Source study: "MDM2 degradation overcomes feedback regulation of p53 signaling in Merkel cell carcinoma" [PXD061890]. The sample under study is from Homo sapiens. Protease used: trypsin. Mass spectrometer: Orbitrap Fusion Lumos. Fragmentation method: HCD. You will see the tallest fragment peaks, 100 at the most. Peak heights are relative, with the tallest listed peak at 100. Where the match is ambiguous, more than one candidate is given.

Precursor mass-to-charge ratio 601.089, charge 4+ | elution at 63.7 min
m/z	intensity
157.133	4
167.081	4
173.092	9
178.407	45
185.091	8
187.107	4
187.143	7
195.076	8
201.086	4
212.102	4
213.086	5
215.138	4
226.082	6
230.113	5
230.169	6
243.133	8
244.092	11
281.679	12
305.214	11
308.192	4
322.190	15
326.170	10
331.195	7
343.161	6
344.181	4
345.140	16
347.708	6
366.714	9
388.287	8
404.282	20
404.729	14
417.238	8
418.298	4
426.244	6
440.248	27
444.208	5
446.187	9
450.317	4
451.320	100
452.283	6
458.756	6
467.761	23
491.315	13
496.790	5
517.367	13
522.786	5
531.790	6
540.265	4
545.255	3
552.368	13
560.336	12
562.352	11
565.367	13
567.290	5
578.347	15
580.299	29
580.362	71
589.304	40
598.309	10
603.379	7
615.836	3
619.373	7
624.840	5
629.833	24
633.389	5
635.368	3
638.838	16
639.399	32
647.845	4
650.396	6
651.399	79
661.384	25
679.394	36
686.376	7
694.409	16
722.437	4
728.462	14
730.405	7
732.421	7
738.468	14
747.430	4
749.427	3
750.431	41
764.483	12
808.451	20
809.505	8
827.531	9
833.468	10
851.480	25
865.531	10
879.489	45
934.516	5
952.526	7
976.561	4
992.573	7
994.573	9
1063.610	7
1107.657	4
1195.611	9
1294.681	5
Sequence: [+304.2071]-VSSTATTQDVIETLAEK[+304.2071]
Confidence in the match: secure
Modifications: a TMTpro tag on the N-terminus and a TMTpro tag on K17
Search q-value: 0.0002
From protein: Afadin (AFDN, P55196)
Protein positions: 62-78
Precursor neutral mass: 2400.327 Da
Stretches of unproven order: none
Marked peaks: 451.320 y1+ | 580.362 y2+ | 651.399 y3+ | 764.483 y4+ | 865.531 y5+ | 994.573 y6+ | 1107.657 y7+ | 661.384 y9++ | 404.282 b1+ | 491.315 b2+ | 578.347 b3+ | 679.394 b4+ | 750.431 b5+ | 851.480 b6+ | 952.526 b7+ | 1195.611 b9+ | 1294.681 b10+ | 562.352 y2-H2O+ | 281.679 y2-H2O++ | 633.389 y3-H2O+ | 976.561 y6-H2O+ | 560.336 b3-H2O+ | 732.421 b5-H2O+ | 833.468 b6-H2O+ | 934.516 b7-H2O+ | 722.437 a5+ | 173.092 internal TA | 187.143 internal TL-CO | 201.086 internal AE | 212.102 internal TQ-H2O | 215.138 internal TL | 230.113 internal TQ | 243.133 internal IE | 244.092 internal QD | 326.170 internal IET-H2O | 343.161 internal QDV | 344.181 internal IET | 345.140 internal TQD | 444.208 internal TQDV | 446.187 internal TTQD | 305.214 intact tag